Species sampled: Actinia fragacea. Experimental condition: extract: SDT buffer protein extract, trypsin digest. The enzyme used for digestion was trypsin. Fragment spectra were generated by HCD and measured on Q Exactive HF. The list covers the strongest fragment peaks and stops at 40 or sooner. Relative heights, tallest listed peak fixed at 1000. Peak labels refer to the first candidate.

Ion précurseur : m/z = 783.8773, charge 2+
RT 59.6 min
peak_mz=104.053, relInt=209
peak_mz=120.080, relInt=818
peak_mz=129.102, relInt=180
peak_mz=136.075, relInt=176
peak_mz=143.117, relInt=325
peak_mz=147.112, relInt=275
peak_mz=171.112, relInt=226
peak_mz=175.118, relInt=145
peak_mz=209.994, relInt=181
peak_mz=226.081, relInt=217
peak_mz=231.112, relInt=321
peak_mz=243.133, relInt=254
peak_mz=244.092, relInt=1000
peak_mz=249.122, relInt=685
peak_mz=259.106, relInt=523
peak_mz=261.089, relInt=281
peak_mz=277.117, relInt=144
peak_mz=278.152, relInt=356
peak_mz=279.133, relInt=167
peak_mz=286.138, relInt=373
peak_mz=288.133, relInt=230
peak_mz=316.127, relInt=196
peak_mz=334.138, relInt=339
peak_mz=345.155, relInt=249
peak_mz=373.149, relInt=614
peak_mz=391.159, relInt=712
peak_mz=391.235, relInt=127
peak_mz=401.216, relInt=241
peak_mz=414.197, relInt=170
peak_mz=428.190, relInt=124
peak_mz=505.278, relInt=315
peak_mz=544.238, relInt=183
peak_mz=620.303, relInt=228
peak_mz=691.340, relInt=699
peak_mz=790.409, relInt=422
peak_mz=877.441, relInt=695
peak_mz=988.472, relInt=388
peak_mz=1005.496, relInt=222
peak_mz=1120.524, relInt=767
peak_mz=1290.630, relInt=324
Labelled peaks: 147.112: y1, 278.152: y2, 391.235: y3, 505.278: y4, 620.303: y5, 691.340: y6, 790.409: y7, 877.441: y8, 1005.496: y9, 1120.524: y10, 1290.630: y12, 277.117: b2, 334.138: b3, 129.102: y1-H2O, 988.472: y9-NH3, 259.106: b2-H2O, 316.127: b3-H2O, 544.238: b5-H2O, 249.122: a2, 143.117: internal-GL-CO, 171.112: internal-GL, 244.092: internal-DQ, 286.138: internal-GLD, 414.197: internal-GLDQ, 104.053: Imm-M, 120.080: Imm-F
Peptide call: EFGLDQSVADNIMK (0.99)
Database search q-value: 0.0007; Source protein: fumarate hydratase (LOC116294387, A0A6P8HN98); Residues: 97-110; Observed mass: 1565.740 Da